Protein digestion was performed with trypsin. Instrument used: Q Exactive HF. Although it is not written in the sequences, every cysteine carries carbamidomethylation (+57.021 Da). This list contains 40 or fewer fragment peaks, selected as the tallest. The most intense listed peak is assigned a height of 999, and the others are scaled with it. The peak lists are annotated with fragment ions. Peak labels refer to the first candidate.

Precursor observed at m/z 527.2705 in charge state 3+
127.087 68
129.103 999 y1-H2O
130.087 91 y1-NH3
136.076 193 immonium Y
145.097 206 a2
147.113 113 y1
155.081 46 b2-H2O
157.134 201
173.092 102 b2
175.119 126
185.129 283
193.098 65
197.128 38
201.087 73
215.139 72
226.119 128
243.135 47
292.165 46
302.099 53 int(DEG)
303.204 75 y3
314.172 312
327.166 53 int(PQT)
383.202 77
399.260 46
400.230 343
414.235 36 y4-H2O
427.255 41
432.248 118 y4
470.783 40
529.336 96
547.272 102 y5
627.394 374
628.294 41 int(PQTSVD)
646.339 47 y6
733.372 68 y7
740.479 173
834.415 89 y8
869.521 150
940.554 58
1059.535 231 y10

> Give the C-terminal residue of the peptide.
Lysine, i.e. K.

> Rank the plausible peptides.
ATGYKPQTSVDEGVK
Probability: 99%
Probably mixed in: LAEIVKPQR, 2+, precursor 527.32. Ions: y1 175.119, b2 185.129, b3 314.172, y3 400.230, b4 427.255, y5 627.394, y6 740.479, y7 869.521, y8 940.554